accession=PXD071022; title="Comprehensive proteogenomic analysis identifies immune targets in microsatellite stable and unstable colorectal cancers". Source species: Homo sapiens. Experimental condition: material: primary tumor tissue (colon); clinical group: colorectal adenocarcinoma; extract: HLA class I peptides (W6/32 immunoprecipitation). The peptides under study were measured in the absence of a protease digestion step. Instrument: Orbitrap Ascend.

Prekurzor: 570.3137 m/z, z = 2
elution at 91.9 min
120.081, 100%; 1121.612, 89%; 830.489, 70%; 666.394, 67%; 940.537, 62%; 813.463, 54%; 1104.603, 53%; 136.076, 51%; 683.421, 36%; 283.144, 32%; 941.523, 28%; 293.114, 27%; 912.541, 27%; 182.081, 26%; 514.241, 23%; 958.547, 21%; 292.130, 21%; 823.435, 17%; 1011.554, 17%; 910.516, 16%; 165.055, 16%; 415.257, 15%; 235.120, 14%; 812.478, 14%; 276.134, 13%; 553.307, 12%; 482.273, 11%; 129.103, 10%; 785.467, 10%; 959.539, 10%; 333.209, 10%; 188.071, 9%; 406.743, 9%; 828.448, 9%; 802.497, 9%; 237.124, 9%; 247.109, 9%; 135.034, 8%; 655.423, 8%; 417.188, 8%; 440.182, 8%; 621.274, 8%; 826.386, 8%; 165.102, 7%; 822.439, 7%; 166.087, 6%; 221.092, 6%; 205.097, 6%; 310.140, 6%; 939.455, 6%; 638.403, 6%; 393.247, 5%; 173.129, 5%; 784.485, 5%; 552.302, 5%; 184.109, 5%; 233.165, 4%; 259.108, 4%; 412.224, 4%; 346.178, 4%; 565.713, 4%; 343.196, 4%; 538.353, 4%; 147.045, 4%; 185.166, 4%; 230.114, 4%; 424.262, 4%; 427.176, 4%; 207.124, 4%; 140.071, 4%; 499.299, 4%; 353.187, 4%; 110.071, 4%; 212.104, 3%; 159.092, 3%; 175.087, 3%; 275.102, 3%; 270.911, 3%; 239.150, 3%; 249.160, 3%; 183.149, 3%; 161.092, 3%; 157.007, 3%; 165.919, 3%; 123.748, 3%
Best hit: QTLRALFQY
Estimated probability: 99%
PTMs: none
Calculated mass: 1138.6135 Da
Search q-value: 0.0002
From protein: Ubiquitin-associated and SH3 domain-containing protein A (UBASH3A, P57075)
Residues: 279-287
Protein's organism: Homo sapiens
Precursor neutral mass: 1138.613 Da
What each peak is: imm F (120.08), b7+ (830.49), b6-NH3+ (666.39), b8-H2O+ (940.54), b7-NH3+ (813.46), imm Y (136.08), b6+ (683.42), b8-NH3+ (941.52), y2-NH3+ (293.11), y1+ (182.08), b8+ (958.55), y2-H2O+ (292.13), y8+ (1011.55), y7+ (910.52), b7-H2O+ (812.48), internal FQ (276.13), b5-NH3+ (553.31), b4-NH3+ (482.27), b6-H2O++ (333.21), b7-H2O++ (406.74), a7+ (802.50), a6+ (655.42), y3-NH3+ (440.18), y2+ (310.14), b3+ (343.20), b2+ (230.11), b4+ (499.30), b2-H2O+ (212.10)